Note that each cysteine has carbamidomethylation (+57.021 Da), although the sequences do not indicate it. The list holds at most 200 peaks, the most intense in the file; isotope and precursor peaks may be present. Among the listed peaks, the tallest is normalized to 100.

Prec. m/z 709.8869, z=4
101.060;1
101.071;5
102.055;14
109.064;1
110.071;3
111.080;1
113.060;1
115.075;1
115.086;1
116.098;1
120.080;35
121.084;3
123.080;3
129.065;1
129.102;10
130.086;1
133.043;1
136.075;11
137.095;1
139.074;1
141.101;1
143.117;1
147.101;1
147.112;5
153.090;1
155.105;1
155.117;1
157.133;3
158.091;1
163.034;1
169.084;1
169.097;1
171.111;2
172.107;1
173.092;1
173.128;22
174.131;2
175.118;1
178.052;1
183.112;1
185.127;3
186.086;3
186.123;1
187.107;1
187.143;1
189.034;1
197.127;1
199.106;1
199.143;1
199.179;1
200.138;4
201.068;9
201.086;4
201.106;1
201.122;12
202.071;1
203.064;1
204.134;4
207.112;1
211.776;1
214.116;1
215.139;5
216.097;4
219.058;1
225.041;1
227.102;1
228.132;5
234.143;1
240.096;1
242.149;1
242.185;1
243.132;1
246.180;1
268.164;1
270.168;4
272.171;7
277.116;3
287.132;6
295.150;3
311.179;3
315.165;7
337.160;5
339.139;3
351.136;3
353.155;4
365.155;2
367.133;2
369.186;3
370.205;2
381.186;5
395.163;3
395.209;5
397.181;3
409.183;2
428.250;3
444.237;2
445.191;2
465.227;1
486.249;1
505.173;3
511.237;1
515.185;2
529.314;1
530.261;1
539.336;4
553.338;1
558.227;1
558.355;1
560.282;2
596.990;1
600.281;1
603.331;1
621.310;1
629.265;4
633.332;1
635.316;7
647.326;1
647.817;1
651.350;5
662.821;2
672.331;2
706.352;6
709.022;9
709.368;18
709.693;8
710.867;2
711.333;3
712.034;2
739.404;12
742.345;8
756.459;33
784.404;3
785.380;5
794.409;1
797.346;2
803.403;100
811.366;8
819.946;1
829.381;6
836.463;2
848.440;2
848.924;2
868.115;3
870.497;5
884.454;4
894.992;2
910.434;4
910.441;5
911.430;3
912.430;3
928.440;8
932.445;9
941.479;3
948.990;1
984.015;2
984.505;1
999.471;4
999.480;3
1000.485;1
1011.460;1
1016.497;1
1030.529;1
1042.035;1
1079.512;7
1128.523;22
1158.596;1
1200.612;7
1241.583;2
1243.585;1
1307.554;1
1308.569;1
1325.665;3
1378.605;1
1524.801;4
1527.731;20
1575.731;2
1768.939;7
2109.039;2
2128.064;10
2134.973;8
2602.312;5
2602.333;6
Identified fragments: 147.112 (y1 +K), 204.134 (y2 +G), 558.355 (y5 +QIL), 756.459 (y7 +PT), 870.497 (y8 +N), 201.122 (b2 +TV), 315.165 (b3 +N), 428.250 (b4 +I), 884.454 (b15 2+), 984.015 (b17 2+ +QA), 129.102 (y1-H2O), 130.086 (y1-NH3), 186.123 (y2-H2O), 187.107 (y2-NH3), 183.112 (b2-H2O), 173.128 (a2), 101.071 (imm(Q)), 102.055 (imm(E)), 120.080 (imm(F)), 136.075 (imm(Y)), 121.084 (imm(F) M+1), 174.131 (a2 M+1)
Interpretation: TVNIYFPKKEALTFDQANPTQILGK (probable, 90%)
Elemental formula: C131H206N32O38
Calculated monoisotopic mass: 2835.5171 Da
Error: +0.5 ppm
From protein: Phospholipase A-2-activating protein (Plaa, P27612)
Precursor neutral mass: 2835.518 Da
Order not shown by the fragments: T1-V2, Y5-D15, Q16-A17, P19-T20, Q21-L23

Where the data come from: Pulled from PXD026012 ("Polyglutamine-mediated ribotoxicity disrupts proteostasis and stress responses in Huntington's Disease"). The study covers Homo sapiens and Mus musculus. The study asks how polyglutamine-expanded huntingtin disrupts translation, leading to ribosome pausing, collisions and eIF5A depletion in Huntington's disease models. Proteomics was done on isolated polysomes, including RNase-digested polysomes, and on detergent-resistant aggregate fractions from HD mouse brain and cultured cells. Conditions of this sample: method: HCD, Orbitrap MS/MS peak list (MaxQuant). The sample was digested using trypsin. Multiply charged fragments may be listed at their singly charged m/z, since the data were charge-deconvoluted.